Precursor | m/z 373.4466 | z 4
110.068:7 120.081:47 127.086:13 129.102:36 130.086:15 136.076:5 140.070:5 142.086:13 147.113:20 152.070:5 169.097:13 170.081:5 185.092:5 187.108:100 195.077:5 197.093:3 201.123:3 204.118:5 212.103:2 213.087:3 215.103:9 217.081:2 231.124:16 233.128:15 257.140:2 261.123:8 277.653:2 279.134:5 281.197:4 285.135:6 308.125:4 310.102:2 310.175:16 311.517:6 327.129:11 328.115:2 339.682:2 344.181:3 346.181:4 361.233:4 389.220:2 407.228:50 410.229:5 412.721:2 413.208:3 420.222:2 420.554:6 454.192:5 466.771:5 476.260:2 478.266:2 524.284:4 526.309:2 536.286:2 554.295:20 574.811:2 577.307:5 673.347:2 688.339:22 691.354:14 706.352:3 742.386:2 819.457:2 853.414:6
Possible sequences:
1. DVQTDIKHFPYK | 99%
Modified residues: none
Error: +0.5 ppm
Explained intensity: 70%
Bond coverage: 10 of 11
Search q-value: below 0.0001
Precursor neutral mass: 1489.757 Da
Residues the ladder does not order: D1-V2
Assignments:
mz,ion
120.08,imm F
129.10,y1-H2O+
130.09,y1-NH3+
136.08,imm Y
147.11,y1+
187.11,a2+
197.09,b2-H2O+
204.12,y3++
215.10,b2+
217.08,internal-TD
231.12,y5+++
233.13,internal-PY-CO
257.14,internal-HF-CO
261.12,internal-PY
277.65,y4++
285.14,internal-HF
310.18,y2+
311.52,y7+++
346.18,y5++
389.22,y3-H2O+
407.23,y3+
410.23,y6++
466.77,y7++
524.28,y8++
526.31,internal-IKHF
536.29,y4-H2O+
554.30,y4+
574.81,y9++
691.35,y5+
819.46,y6+

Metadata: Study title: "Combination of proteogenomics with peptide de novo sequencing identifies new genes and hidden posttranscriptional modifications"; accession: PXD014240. This sample is of Sordaria macrospora origin. Conditions of this sample: strain: R19027 (wild type); genotype: wild type; genome: PRJNA391581; material: mycelium; time: 7 days; medium: BMM liquid medium; method: trypsin digestion, pH 8. The digest was prepared with trypsin.